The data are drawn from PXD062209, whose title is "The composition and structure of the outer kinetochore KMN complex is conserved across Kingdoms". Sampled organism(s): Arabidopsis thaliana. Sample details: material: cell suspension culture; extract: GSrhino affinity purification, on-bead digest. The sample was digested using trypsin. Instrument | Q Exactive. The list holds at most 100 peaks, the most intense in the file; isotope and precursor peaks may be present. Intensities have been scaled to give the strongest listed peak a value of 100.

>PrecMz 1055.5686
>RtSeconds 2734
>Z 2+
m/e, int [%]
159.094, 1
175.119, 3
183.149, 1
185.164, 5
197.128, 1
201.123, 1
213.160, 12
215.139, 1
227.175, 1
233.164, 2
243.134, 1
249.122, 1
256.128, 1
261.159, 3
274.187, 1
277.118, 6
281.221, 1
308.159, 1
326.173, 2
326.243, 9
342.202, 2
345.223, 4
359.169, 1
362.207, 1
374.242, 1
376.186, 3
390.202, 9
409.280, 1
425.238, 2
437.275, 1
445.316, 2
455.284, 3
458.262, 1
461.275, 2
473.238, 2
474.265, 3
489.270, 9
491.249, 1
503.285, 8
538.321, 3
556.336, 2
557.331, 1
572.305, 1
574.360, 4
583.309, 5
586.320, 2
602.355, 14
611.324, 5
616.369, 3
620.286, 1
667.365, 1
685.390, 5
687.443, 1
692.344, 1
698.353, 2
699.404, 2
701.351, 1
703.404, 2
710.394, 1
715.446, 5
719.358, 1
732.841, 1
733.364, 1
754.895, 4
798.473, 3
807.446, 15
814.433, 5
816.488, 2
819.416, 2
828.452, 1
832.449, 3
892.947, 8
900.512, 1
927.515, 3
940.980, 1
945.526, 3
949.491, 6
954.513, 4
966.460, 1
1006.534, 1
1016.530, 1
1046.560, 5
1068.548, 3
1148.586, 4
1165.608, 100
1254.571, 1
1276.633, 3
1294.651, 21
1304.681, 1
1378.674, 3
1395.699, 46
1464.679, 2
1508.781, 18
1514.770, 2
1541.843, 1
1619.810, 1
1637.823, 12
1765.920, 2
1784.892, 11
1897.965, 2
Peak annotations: 175.12 y1, 274.19 y2, 345.22 y3, 474.27 y4, 611.32 y5, 710.39 y6, 807.45 y7, 954.51 y8, 1068.55 y9, 1165.61 y10, 583.31 y10(2+), 1294.65 y11, 1395.70 y12, 698.35 y12(2+), 1508.78 y13, 754.90 y13(2+), 1637.82 y14, 819.42 y14(2+), 1784.89 y15, 892.95 y15(2+), 1897.97 y16, 949.49 y16(2+), 213.16 b2, 326.24 b3, 602.36 b5, 816.49 b7, 945.53 b8, 1765.92 b15, 1148.59 y10-NH3, 1276.63 y11-H2O, 1378.67 y12-NH3, 1619.81 y14-H2O, 940.98 y16-NH3(2+), 798.47 b7-H2O, 927.52 b8-H2O, 185.16 a2, 574.36 a5, 1046.56 precursor-H2O(2+), 197.13 internal PV, 215.14 internal IT, 227.18 internal LI, 233.16 internal IF-CO, 243.13 internal EI, 249.12 internal FE-CO, 261.16 internal IF, 277.12 internal FE, 359.17 internal PNF, 374.24 internal LIF, 390.20 internal IFE, 491.25 internal FEIT, 503.29 internal LIFE
Rank 1: VLIFEITEPNFPVHEAVR
Reliability: near certain
Alternatives: -
Molecular formula: C99H152N24O27
Precursor mass error: -1.5 ppm
Share of listed intensity explained: 82%
Bond coverage: 16 of 17
Residues whose order the peaks leave open: V1-L2